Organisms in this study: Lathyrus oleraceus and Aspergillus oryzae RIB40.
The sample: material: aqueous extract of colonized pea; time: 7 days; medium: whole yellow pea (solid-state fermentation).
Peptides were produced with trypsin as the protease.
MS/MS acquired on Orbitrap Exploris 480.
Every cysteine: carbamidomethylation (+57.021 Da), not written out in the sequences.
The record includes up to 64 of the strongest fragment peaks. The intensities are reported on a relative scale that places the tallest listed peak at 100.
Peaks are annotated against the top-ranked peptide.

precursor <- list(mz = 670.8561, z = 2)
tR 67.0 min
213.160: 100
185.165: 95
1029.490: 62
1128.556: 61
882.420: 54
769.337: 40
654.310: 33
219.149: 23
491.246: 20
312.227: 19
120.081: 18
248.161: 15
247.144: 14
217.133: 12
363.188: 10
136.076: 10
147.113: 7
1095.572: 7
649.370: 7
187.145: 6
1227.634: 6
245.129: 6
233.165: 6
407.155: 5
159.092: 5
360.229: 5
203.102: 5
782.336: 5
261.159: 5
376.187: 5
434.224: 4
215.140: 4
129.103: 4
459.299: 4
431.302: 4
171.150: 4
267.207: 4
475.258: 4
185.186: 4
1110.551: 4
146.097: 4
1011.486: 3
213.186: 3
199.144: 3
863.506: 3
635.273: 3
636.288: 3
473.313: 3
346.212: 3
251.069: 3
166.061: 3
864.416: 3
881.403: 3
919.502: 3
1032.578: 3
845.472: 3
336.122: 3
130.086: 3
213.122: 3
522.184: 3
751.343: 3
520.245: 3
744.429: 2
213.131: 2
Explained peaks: 120.081 immonium F; 129.103 y1-H2O; 130.086 y1-NH3; 136.076 immonium Y; 147.113 y1; 171.150 internal VV-CO; 185.165 a2; 199.144 internal VV; 213.160 b2; 219.149 internal VF-CO; 233.165 internal FL-CO; 247.144 internal VF; 248.161 y2; 261.159 internal FL; 312.227 b3; 336.122 internal DYG; 346.212 internal VVF; 360.229 internal VFL; 363.188 y3; 376.187 internal FLD; 407.155 internal DYGA; 431.302 a4; 434.224 y4; 459.299 b4; 475.258 internal VFLD; 491.246 y5; 654.310 y6; 769.337 y7; 864.416 y8-H2O; 882.420 y8; 1011.486 y9-H2O; 1029.490 y9; 1110.551 y10-H2O; 1128.556 y10; 1227.634 y11
Leading candidate: LVVFLDYGADTK [99%]
Modified residues: none
Precursor mass error: -3.5 ppm
From protein: DNA, SC003 (AO090003000823, Q2UKG0)
Protein positions: 185-196
Precursor neutral mass: 1339.698 Da
Residues whose order the peaks leave open: none